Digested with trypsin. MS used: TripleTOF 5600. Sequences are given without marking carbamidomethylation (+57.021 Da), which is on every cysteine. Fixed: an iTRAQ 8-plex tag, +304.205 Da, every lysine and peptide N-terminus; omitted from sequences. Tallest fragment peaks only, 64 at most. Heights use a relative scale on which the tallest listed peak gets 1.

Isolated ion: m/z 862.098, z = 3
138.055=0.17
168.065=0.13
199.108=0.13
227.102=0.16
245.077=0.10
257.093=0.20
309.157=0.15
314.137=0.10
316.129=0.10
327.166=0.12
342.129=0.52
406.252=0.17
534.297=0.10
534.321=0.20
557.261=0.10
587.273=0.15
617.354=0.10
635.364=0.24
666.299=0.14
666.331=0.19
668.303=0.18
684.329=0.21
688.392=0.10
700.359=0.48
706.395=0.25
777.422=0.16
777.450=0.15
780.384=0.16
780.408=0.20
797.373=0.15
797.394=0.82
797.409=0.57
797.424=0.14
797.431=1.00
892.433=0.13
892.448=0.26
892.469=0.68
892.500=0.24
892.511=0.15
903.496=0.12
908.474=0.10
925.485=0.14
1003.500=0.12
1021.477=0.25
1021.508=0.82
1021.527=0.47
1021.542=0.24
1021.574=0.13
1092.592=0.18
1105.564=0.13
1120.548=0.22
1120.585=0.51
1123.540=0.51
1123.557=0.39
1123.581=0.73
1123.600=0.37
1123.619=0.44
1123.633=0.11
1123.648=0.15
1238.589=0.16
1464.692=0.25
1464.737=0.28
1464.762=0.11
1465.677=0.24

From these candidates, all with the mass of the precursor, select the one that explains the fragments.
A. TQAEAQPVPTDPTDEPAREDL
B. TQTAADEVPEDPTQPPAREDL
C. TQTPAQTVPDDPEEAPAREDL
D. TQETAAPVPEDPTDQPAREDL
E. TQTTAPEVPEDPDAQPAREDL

B

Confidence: secure, 99%
What each peak is: {"y6+": 700.359, "y7+": 797.409, "y8+": 925.485, "y10+": 1123.581, "y11+": 1238.589, "y12++": 684.329, "y13+": 1464.692, "b2+": 534.321, "b3+": 635.364, "b4+": 706.395, "b5+": 777.450, "b6+": 892.469, "b7+": 1021.508, "b8+": 1120.585, "y7-NH3+": 780.384, "y10-H2O+": 1105.564, "b3-H2O+": 617.354, "b4-H2O+": 688.392, "b7-H2O+": 1003.500, "internal PTQ-H2O": 309.157, "internal DPT": 314.137, "internal PTQ": 327.166, "internal PED": 342.129}